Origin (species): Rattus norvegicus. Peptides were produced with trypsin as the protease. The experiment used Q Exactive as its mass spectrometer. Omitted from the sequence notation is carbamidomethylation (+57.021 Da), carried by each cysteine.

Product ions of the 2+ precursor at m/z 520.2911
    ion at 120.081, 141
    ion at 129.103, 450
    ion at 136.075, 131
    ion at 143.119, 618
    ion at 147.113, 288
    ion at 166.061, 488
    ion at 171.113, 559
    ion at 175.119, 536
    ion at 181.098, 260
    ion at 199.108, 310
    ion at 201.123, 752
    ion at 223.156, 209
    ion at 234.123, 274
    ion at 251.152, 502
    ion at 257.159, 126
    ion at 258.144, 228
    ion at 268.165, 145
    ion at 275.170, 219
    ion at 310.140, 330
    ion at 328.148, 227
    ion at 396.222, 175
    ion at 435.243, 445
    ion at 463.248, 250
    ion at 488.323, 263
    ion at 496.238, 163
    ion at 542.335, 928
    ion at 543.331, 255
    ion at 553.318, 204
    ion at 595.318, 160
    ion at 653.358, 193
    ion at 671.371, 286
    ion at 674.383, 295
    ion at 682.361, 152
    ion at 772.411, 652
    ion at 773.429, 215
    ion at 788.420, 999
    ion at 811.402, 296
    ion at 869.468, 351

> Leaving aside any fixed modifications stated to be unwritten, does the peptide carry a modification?
Negative.

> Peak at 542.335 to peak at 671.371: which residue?
Between the peaks lies a gap of 129.036, matching glutamate (E), for which the residue mass is 129.043.

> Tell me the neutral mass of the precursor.
1038.568 Da, obtained as 2 × (m/z − 1.00728).

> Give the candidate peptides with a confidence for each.
AVPTEPAVQK
Confidence in the match: firm, 99%

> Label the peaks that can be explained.
y1 (147.113), y2 (275.170), y5 (542.335), y6 (671.371), y7 (772.411), y8 (869.468), y8(2+) (435.243), b2 (171.113), b3 (268.165), b6 (595.318), y1-18 (129.103), y2-18 (257.159), y2-17 (258.144), y6-18 (653.358), a2 (143.119), internal PTE-18 (310.140), internal PTE (328.148), internal PAVQ (396.222), internal PTEPA (496.238)

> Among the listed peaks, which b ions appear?
b2, b3 and b6.